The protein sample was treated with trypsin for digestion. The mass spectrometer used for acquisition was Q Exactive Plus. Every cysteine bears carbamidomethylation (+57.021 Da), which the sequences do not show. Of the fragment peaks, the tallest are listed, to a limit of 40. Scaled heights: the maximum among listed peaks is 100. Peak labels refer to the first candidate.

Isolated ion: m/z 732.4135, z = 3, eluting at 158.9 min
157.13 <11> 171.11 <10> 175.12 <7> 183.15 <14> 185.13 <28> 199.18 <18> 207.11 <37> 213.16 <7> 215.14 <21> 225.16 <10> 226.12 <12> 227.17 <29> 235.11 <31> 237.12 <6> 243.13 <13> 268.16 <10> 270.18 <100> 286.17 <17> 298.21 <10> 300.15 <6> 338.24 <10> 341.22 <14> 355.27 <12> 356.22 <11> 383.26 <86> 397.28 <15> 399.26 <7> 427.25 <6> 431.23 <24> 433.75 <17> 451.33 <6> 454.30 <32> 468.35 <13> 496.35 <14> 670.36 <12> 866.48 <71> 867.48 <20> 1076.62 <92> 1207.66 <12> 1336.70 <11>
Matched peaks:
- 175.12: y1 +R
- 670.36: y6
- 866.48: y8 +PV
- 433.75: y8^2
- 1076.62: y10 +PL
- 1207.66: y11 +M
- 1336.70: y12 +E
- 235.11: b2 +AY
- 431.23: b4-H2O
- 207.11: a2
- 268.16: internal TIA-H2O
- 286.17: internal TIA
- 298.21: internal IAL
- 356.22: internal LLE
- 399.26: internal ITIA
- 427.25: internal ALLE
Assignment: AYITIALLEMPLPVTHSAVR
Match confidence: fairly confident
PTMs: none
Calculated monoisotopic mass: 2194.2184 Da
Intensity explained: 42%
Bonds covered: 7 of 19
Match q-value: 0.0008
Measured neutral mass: 2194.219 Da
Stretches of unproven order: A1-Y2, I3-L8, P11-L12, P13-V14, T15-V19